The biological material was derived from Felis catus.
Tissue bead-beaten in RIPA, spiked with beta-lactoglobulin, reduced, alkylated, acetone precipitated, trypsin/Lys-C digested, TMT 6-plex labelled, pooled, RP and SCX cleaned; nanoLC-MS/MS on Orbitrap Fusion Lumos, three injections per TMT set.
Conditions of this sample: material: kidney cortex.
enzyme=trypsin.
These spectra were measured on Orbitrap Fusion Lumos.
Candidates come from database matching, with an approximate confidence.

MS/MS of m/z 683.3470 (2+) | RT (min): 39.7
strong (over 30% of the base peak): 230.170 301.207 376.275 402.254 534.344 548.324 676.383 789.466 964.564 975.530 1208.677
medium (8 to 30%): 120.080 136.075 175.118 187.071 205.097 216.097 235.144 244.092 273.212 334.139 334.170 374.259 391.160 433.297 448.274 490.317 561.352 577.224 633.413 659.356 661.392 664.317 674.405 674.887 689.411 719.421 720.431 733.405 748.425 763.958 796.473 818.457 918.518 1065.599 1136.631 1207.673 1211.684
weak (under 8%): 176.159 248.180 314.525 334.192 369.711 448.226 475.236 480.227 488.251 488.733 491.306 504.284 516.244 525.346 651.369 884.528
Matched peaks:
imm(F): 120.080
a2+: 216.097
whole tag: 230.170
b2+: 244.092
int(EFG): 334.139
y1+: 376.275
b3+: 391.160
y2+: 491.306
y3+: 548.324
b5+: 577.224
y4-NH3+: 659.356
y4+: 676.383
y5+: 789.466
y7+: 975.530
Possible peptides:
1. NEFGEIQGDK[TMT6plex] (99%)
Formula: C56[13C]4H93N14[15N]O21 | Monoisotopic mass: 1364.6775 Da | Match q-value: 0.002 | Protein: Protein-glutamine gamma-glutamyltransferase 2 (TGM2, A0ABI7XYT1) | Location: 407-416 | Precursor neutral mass: 1364.679 Da